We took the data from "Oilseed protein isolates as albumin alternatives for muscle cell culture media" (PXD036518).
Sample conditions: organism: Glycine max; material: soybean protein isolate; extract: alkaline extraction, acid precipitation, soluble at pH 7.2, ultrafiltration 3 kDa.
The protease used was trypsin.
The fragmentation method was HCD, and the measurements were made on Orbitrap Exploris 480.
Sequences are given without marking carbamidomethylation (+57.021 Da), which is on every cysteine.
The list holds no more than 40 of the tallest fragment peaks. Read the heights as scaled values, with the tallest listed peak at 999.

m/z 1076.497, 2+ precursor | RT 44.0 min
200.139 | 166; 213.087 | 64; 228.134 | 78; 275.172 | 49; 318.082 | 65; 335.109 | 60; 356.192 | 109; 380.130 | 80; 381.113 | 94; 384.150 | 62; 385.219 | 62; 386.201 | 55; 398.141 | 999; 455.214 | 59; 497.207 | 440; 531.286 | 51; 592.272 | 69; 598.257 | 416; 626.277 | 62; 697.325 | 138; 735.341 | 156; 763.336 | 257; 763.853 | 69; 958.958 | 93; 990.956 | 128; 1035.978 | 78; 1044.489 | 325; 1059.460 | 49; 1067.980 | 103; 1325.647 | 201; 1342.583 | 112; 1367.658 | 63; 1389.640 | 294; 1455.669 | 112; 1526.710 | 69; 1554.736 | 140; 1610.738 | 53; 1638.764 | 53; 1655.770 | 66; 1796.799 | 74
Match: GNPDIEHPETM(+15.99)QQQQQQK
Probability correct: 0.85
PTMs: oxidation on M11
Molecular formula: C87H138N28O34S
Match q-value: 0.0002
Measured neutral mass: 2150.979 Da
Peptide ends: one end was not made by the enzyme
Peak identities: {"y2": 275.172, "b4": 384.150, "y3-H2O": 385.219, "y3-NH3": 386.201, "internal PDIE": 455.214, "y4": 531.286, "internal PDIEH": 592.272, "b6": 626.277, "a7": 735.341, "b7": 763.336, "y12++": 763.853, "y16-CH4SO++": 958.958, "y16++": 990.956, "prec-CH4SO++": 1044.489, "prec-NH3++": 1067.980, "y11-CH4SO": 1325.647, "y11": 1389.640, "y12": 1526.710}